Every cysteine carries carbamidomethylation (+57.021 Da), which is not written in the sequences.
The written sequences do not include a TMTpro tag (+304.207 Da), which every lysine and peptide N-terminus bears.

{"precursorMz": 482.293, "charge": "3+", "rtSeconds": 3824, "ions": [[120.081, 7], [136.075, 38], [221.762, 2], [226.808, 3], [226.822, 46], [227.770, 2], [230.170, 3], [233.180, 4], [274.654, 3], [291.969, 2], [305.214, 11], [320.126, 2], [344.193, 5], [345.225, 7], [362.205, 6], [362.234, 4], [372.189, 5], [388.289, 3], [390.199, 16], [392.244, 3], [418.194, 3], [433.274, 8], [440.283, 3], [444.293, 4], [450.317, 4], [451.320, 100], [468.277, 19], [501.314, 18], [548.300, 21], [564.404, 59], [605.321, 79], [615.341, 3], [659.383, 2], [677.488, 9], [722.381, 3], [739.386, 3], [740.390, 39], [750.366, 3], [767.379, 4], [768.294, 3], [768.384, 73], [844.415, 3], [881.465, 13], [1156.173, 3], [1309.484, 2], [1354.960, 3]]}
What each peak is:
451.320 y1 +K
564.404 y2 +L
677.488 y3 +L
362.234 b1 +G
433.274 b2 +A
548.300 b3 +D
605.321 b4 +G
768.384 b5 +Y
881.465 b6 +L
740.390 a5
136.075 imm(Y)
305.214 intact tag
ID: GADGYLLK (near certain, 99%)
Formula: C54[13C]14H111N11[15N]4O18
Share of listed intensity explained: 69%
Precursor neutral mass: 1443.857 Da
Order not fixed by the main ion series: none

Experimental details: Enzyme used for proteolysis: trypsin. Which instrument? Orbitrap Fusion Lumos.